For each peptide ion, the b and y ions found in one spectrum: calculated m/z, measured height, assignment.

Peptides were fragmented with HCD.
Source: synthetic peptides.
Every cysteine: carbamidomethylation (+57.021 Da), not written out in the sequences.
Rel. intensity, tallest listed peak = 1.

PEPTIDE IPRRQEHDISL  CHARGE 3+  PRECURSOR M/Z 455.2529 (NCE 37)
110.07,0.024 "immonium H";
132.10,0.114 "y(1)";
219.13,0.089 "y(2)";
262.18,0.003 "b(4)^2+";
390.73,0.085 "b(6)^2+";
459.26,0.121 "b(7)^2+";
499.26,0.009 "y(8)^2+";
516.77,1.000 "b(8)^2+";
523.35,0.007 "b(4)";
573.31,0.030 "b(9)^2+";
616.83,0.021 "b(10)^2+";
625.83,0.013 "y(10)^2+";
780.45,0.005 "b(6)"

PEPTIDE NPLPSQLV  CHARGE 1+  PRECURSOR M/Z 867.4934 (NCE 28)
118.09,0.008 "y(1)";
212.10,0.111 "b(2)";
231.17,0.007 "y(2)";
325.19,0.299 "b(3)";
359.23,0.044 "y(3)";
422.24,0.033 "b(4)";
446.26,0.019 "y(4)";
509.27,0.040 "b(5)";
543.31,1.000 "y(5)";
637.33,0.084 "b(6)";
656.40,0.117 "y(6)";
750.41,0.123 "b(7)";
753.45,0.099 "y(7)"

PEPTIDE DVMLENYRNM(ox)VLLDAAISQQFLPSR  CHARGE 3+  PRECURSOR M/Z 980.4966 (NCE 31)
175.12,0.095 "y(1)";
215.10,0.103 "b(2)";
262.15,0.019 "y(2)";
346.14,0.162 "b(3)";
359.20,1.000 "y(3)";
459.23,0.077 "b(4)";
472.29,0.230 "y(4)";
568.26,0.023 "b(9)^2+";
588.27,0.043 "b(5)";
619.36,0.105 "y(5)";
641.78,0.188 "b(10)^2+";
691.32,0.147 "b(11)^2+";
747.41,0.142 "y(6)";
747.86,0.106 "b(12)^2+";
804.40,0.039 "b(13)^2+";
861.91,0.080 "b(14)^2+";
875.47,0.158 "y(7)";
897.43,0.068 "b(15)^2+";
932.95,0.059 "b(16)^2+";
962.51,0.511 "y(8)";
1021.48,0.061 "b(8)";
1075.59,0.244 "y(9)";
1119.59,0.024 "y(19)^2+";
1146.63,0.161 "y(10)";
1217.66,0.059 "y(11)";
1234.60,0.030 "b(21)^2+";
1241.13,0.037 "y(21)^2+";
1282.56,0.043 "b(10)";
1332.69,0.149 "y(12)";
1381.62,0.105 "b(11)";
1445.77,0.074 "y(13)";
1494.71,0.062 "b(12)";
1558.86,0.035 "y(14)";
1607.79,0.049 "b(13)";
1864.89,0.036 "b(16)"

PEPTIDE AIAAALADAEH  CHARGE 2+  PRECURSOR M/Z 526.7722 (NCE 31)
156.08,0.427 "y(1)";
185.13,1.000 "b(2)";
256.17,0.765 "b(3)";
285.12,0.148 "y(2)";
327.20,0.391 "b(4)";
328.16,0.032 "y(6)^2+";
356.16,0.211 "y(3)";
363.67,0.038 "y(7)^2+";
398.24,0.274 "b(5)";
399.19,0.014 "y(8)^2+";
434.71,0.018 "y(9)^2+";
471.18,0.256 "y(4)";
491.25,0.004 "y(10)^2+";
511.32,0.041 "b(6)";
542.22,0.614 "y(5)";
582.36,0.006 "b(7)";
655.30,0.482 "y(6)";
726.34,0.541 "y(7)";
797.38,0.372 "y(8)";
868.42,0.829 "y(9)";
981.50,0.006 "y(10)"

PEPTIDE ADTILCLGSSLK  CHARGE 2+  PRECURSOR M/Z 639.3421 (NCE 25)
147.11,0.039 "y(1)";
187.07,0.067 "b(2)";
260.20,0.017 "y(2)";
288.12,0.322 "b(3)";
347.23,0.049 "y(3)";
382.70,0.006 "y(7)^2+";
401.20,0.198 "b(4)";
434.26,0.077 "y(4)";
439.24,0.058 "y(8)^2+";
491.28,0.232 "y(5)";
495.79,0.032 "y(9)^2+";
514.29,0.084 "b(5)";
546.31,0.084 "y(10)^2+";
603.82,0.005 "y(11)^2+";
604.37,0.160 "y(6)";
674.32,0.035 "b(6)";
764.40,0.661 "y(7)";
787.40,0.023 "b(7)";
844.42,0.014 "b(8)";
877.48,1.000 "y(8)";
931.46,0.006 "b(9)";
990.57,0.149 "y(9)";
1018.49,0.003 "b(10)";
1091.61,0.065 "y(10)";
1206.64,0.007 "y(11)"

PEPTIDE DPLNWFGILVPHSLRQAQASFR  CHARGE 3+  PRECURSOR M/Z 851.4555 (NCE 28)
175.12,0.175 "y(1)";
213.09,0.087 "b(2)";
326.17,0.121 "b(3)";
440.21,0.279 "b(4)";
626.29,0.186 "b(5)";
699.37,0.424 "y(12)^2+";
748.91,0.127 "y(13)^2+";
773.36,0.084 "b(6)";
805.45,0.374 "y(14)^2+";
861.99,0.126 "y(15)^2+";
890.50,0.977 "y(16)^2+";
964.04,1.000 "y(17)^2+";
1056.55,0.079 "b(9)";
1057.08,0.559 "y(18)^2+";
1114.10,0.436 "y(19)^2+";
1170.64,0.101 "y(20)^2+"

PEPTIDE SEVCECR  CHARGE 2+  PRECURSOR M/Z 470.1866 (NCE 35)
175.12,0.279 "y(1)";
217.08,0.685 "b(2)";
312.62,0.078 "y(4)^2+";
335.15,0.260 "y(2)";
464.19,0.319 "y(3)";
624.22,1.000 "y(4)";
723.29,0.764 "y(5)";
852.33,0.052 "y(6)"